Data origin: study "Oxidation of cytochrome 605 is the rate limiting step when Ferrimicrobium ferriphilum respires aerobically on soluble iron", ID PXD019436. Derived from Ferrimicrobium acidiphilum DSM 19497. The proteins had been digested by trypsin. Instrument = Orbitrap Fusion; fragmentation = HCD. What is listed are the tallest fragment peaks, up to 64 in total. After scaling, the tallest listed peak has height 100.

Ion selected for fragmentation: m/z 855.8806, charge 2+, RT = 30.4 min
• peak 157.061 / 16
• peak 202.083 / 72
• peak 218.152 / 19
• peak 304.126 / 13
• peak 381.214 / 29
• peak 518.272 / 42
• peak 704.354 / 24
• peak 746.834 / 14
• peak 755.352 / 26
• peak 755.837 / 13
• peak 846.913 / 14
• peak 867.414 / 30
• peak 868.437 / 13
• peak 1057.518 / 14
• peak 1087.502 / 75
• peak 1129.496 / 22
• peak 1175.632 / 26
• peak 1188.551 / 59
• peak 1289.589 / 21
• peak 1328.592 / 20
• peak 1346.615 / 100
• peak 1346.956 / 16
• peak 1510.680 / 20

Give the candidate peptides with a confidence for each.
SNYGTTGYYWHYAK - very high, 99%

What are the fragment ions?
b2 = 202.083; y2 = 218.152; y3 = 381.214; y4 = 518.272; y5 = 704.354; y12-NH3++ = 746.834; y12++ = 755.352; y6 = 867.414; y8 = 1087.502; y9 = 1188.551; y10 = 1289.589; y11-H2O = 1328.592; y11 = 1346.615

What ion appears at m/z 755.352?
That's y12++ at m/z 755.352, in other words the last 12 residues (YGTTGYYWHYAK), charge 2+.